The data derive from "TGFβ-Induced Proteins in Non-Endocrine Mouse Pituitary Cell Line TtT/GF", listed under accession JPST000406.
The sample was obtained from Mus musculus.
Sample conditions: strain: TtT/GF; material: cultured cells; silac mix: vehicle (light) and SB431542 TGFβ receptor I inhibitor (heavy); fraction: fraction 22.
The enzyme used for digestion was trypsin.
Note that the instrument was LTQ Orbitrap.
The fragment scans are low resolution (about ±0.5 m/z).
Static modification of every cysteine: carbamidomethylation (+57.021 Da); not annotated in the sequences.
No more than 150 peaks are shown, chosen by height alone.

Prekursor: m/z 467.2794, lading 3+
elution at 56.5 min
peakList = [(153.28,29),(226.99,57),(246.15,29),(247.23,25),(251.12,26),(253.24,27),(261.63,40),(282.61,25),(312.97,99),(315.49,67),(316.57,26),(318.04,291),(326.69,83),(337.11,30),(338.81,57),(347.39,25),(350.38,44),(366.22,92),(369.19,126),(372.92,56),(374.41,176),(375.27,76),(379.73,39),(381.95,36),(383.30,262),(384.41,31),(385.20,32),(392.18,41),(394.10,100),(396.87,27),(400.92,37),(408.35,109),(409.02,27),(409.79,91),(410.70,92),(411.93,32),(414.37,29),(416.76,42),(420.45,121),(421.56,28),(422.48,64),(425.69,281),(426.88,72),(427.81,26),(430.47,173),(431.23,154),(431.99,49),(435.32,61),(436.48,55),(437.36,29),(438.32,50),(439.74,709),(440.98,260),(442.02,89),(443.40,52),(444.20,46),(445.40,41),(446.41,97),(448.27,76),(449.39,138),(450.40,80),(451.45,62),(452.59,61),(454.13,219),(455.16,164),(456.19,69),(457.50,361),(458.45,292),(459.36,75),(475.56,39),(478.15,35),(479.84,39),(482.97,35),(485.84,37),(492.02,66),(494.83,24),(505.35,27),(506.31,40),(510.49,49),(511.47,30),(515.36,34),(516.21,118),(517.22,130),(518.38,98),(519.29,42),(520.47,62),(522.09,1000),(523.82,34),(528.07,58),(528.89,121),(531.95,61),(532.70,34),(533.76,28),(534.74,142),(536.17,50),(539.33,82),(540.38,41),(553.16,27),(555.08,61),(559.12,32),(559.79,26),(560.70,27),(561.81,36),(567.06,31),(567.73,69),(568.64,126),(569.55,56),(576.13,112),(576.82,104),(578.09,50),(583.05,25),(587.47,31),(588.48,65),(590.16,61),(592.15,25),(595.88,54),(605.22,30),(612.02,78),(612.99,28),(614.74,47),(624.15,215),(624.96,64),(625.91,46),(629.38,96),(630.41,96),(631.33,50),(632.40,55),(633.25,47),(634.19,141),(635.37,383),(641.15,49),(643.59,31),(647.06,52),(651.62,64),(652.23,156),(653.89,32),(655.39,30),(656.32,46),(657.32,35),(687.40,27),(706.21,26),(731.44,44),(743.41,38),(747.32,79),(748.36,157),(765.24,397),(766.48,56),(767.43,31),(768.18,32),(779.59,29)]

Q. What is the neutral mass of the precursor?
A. Subtract 1.00728 from the m/z and multiply the result by 3: 1398.816 Da.

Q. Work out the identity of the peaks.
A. 522.09 y5, 439.74 b8^2+, 765.24 b7, 635.37 y6, 383.30 b7^2+, 624.15 b12^2+, 748.36 y7, 652.23 b6, 634.19 b6-18, 410.70 y8^2+, 326.69 b6^2+, 337.11 y3

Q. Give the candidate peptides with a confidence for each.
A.
- LMHQAALLGQALK(+6) (secure, 99%)

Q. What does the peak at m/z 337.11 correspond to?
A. m/z 337.11 corresponds to y3, i.e. the last 3 residues (ALK), charge 1+.

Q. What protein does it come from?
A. Thioredoxin reductase 1, cytoplasmic (Txnrd1, Q9JMH6), residues 183 to 195.

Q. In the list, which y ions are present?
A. y3, y5, y6, y7 and y8.